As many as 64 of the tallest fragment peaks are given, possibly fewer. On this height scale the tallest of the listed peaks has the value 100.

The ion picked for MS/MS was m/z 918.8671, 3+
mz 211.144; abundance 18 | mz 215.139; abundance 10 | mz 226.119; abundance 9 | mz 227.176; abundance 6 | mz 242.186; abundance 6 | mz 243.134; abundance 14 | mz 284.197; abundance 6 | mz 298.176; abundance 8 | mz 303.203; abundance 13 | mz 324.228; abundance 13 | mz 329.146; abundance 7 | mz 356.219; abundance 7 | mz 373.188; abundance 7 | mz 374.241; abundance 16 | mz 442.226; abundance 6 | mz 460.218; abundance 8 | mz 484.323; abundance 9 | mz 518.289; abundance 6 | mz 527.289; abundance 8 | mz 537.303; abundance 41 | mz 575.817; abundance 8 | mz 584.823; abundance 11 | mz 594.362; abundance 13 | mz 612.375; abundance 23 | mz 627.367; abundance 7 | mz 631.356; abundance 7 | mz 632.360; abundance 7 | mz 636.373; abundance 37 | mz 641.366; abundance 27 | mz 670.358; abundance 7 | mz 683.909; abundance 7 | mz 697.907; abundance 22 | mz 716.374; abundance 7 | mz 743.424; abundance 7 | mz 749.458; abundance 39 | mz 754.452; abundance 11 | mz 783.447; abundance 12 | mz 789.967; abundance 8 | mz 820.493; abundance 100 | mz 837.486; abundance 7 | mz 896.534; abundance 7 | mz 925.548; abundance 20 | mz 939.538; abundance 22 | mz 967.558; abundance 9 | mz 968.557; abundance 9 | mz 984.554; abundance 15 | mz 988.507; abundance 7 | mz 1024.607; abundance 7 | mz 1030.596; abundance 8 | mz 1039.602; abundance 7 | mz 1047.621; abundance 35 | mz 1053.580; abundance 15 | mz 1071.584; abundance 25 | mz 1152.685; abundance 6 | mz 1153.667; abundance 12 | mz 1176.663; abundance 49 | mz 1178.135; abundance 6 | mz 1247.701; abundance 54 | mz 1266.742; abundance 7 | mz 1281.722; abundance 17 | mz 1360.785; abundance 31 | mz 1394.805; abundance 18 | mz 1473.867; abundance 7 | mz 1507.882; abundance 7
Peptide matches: {"ELLKQPQFSPLILAEQVAIVYAGVK": 0.99}
PTMs: none
Precursor error: +2.3 ppm
Explained intensity: 81%
Backbone bonds with an ion: 18 of 24
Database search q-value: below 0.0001
Precursor neutral mass: 2753.579 Da
Ions assigned:
211.144 internal PL
215.139 a2
226.119 internal QP
227.176 internal LL
242.186 internal LK
243.134 b2
284.197 internal VAI
298.176 b5-NH3++
303.203 y3
324.228 internal PLI
329.146 internal AEQ
356.219 b3
373.188 internal PQF
374.241 y4
460.218 internal PQFS
527.289 b9-H2O++
537.303 y5
575.817 b10-H2O++
584.823 b10++
594.362 b5-H2O
612.375 b5
632.360 b11-H2O++
636.373 y6
641.366 b11++
670.358 internal PQFSPL
697.907 b12++
749.458 y7
754.452 b13++
789.967 b14++
820.493 y8
837.486 b7
984.554 b8
1030.596 y10-NH3
1047.621 y10
1053.580 b9-H2O
1071.584 b9
1176.663 y11
1247.701 y12
1281.722 b11
1360.785 y13
1394.805 b12
1473.867 y14
1507.882 b13

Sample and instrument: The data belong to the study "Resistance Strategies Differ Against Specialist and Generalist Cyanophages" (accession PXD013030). Conditions of this sample: organism: Synechococcus; treatment: cyanophage infection. The peptides result from digestion with trypsin. These are HCD spectra acquired on Q Exactive.